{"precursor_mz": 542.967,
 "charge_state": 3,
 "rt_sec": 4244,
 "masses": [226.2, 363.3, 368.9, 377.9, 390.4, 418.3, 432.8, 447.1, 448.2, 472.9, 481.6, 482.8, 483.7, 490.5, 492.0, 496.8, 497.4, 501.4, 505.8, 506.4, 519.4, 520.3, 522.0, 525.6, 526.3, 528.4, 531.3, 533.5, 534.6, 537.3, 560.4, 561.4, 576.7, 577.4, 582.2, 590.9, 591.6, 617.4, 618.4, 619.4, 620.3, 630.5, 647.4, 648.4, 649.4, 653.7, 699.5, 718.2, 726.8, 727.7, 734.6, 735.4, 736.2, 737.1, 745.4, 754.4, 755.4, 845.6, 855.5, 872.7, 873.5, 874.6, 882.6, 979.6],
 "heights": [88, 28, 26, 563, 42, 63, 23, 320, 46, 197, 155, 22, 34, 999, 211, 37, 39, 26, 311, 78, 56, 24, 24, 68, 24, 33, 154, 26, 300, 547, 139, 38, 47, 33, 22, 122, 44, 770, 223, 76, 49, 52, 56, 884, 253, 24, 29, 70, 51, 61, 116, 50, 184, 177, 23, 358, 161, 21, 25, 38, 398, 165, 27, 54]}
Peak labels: y7^2+ = 377.9, b1 = 418.3, y4 = 447.1, y4 iso1 = 448.2, y9^2+ = 490.5, b2-H2O = 501.4, b6^2+ = 505.8, b2 = 519.4, b2 iso1 = 520.3, b7^2+ = 534.6, parent-H2O^3+ = 537.3, y5 = 560.4, y5 iso1 = 561.4, b8^2+ = 590.9, y6 = 617.4, y6 iso1 = 618.4, b3-H2O = 630.5, b3 = 648.4, b3 iso1 = 649.4, b4 = 745.4, y7 = 754.4, y7 iso1 = 755.4, a5 = 845.6, b5-H2O = 855.5, b5 = 873.5, b5 iso1 = 874.6, y8 = 882.6, y9 = 979.6
First choice: (+304.21)-LTEPQHGLGSQR (almost certain)
Modified residues: a TMTpro tag on the N-terminus
Calculated monoisotopic mass: 1625.8810 Da
Intensity explained: 74%
Bond coverage: 8 of 11
From protein: Stromal interaction molecule 1 (STIM1, Q13586)
Position in protein: 503-514
Precursor neutral mass: 1625.879 Da
Order not shown by the fragments: G9-R12

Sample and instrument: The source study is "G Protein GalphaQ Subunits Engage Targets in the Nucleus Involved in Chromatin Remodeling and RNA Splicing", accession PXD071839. The sample comes from Homo sapiens. The protease here was trypsin. The instrument was Orbitrap Fusion, and the fragmentation method was CID. Fragments were measured at unit resolution, so match them within 0.5 m/z.